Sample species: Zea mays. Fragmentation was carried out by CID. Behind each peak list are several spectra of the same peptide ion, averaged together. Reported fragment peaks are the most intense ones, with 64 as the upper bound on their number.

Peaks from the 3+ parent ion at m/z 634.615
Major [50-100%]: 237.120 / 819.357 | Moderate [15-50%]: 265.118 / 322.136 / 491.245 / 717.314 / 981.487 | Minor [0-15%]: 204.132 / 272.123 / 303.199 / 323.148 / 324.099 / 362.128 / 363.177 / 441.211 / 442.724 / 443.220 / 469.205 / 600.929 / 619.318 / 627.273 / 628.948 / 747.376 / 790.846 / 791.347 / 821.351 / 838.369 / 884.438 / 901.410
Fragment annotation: 204.132 = y2, 303.199 = y3, 619.318 = y7, 747.376 = y8, 884.438 = y9, 442.724 = y9++, 981.487 = y10, 717.314 = y13++, 790.846 = y14++, 819.357 = y15++, 600.929 = y16+++, 265.118 = b2, 322.136 = b3, 469.205 = b4, 627.273 = y12-NH3++, 237.120 = a2, 441.211 = a4, 323.148 = internal HQG, 324.099 = internal YC(cam), 363.177 = internal PHQ, 791.347 = y14++ isotope
What it could be:
1. TYGFYC(cam)EPHQGAGMVGK, probability 0.99
Mods: carbamidomethylation on C6
Calculated mass: 1900.8236 Da